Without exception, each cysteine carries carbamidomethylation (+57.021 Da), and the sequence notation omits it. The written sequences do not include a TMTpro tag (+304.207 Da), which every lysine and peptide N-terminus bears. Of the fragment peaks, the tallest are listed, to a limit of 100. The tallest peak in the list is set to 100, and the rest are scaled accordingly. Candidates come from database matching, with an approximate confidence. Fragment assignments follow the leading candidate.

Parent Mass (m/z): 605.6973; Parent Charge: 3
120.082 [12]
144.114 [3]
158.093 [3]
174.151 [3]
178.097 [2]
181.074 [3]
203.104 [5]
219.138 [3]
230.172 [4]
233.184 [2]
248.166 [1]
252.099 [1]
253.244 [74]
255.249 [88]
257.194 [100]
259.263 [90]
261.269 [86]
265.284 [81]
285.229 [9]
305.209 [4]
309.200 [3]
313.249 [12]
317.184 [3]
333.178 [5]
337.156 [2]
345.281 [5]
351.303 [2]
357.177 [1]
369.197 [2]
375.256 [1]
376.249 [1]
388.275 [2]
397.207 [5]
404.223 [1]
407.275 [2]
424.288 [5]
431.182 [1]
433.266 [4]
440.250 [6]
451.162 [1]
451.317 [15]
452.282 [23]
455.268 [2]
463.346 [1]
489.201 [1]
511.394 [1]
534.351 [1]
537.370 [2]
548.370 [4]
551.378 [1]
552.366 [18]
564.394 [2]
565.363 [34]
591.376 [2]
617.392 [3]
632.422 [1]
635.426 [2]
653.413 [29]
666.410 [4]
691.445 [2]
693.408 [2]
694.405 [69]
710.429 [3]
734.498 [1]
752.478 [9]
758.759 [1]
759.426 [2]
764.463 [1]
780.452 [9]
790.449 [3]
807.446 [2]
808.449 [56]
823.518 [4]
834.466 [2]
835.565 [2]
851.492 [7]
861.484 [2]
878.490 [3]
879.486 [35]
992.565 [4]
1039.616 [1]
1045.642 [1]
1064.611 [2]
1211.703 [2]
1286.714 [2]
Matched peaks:
120.082	imm. F
357.177	int LEN
424.288	a(1)
451.317	y(1)
452.282	b(1)
534.351	y(2)-H2O
537.370	a(2)
552.366	y(2)
565.363	b(2)
653.413	y(3)
666.410	a(3)
694.405	b(3)
752.478	y(4)
780.452	a(4)
790.449	b(4)-H2O
808.449	b(4)
823.518	y(5)
851.492	a(5)
861.484	b(5)-H2O
879.486	b(5)
992.565	b(6)
Best match: FLENALAVTTK (very strong, 99%)
PTMs: only the fixed ones; Elemental formula: C71[13C]14H141N15[15N]4O23; Theoretical neutral mass: 1814.0799 Da; Mass error: -5.4 ppm; Share of listed intensity explained: 34%; Cleavages seen: 10 of 10

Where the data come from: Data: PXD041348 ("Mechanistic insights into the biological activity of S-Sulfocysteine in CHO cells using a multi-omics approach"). The biological material was derived from Cricetulus griseus. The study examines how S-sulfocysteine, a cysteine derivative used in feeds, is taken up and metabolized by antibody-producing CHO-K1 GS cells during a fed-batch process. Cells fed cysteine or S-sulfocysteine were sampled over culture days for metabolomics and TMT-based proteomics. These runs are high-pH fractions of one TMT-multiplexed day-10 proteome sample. Sample details: run type: fraction series; strain: CHO-K1 GS; material: cells; extract: tryptic peptides, high pH reversed-phase fraction; fraction: fraction 4. The protease used was trypsin. The experiment used timsTOF Pro as its mass spectrometer.